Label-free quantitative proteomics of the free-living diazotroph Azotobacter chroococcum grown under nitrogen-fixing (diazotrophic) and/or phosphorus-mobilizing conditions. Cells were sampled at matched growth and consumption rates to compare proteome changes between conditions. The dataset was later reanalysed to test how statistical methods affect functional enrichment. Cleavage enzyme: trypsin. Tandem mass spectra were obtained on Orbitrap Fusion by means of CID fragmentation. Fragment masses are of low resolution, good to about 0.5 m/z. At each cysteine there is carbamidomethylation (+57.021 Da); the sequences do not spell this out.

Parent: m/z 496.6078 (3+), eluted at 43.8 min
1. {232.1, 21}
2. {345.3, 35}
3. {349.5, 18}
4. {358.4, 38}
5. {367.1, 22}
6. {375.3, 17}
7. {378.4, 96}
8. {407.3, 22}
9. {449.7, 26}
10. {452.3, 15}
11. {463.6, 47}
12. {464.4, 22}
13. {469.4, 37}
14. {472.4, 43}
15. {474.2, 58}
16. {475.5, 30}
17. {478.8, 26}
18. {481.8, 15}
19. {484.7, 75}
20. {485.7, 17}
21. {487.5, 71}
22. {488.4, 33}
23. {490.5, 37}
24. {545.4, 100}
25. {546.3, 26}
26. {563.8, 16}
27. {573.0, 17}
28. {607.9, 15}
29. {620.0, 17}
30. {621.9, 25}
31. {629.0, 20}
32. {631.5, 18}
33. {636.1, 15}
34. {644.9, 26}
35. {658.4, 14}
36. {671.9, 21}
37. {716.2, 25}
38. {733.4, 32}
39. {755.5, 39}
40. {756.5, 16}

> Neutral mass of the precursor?
1486.802 Da, found by subtracting 1.00728 from the m/z and multiplying the difference by 3.

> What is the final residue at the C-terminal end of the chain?
R, arginine.

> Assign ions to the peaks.
232.1: y2+ | 345.3: y3+ | 367.1: b6++ | 378.4: y7++ | 472.4: b8++ | 474.2: y4+ | 545.4: y5+ | 546.3: y5+ iso1 | 620.0: b11-H2O++ | 629.0: b11++ | 658.4: y6+ | 733.4: b6+ | 755.5: y7+ | 756.5: y7+ iso1

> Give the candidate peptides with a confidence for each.
QLKM[+15.9949]ESPLAELGR (prob. 0.99)

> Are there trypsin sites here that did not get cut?
1 in total, after K3.

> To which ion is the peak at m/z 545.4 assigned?
Assignment for m/z 545.4: y5+, i.e. the last 5 residues (AELGR), charge 1+.

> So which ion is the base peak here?
The ion y5+ accounts for m/z 545.4: the last 5 residues (AELGR), charge 1+.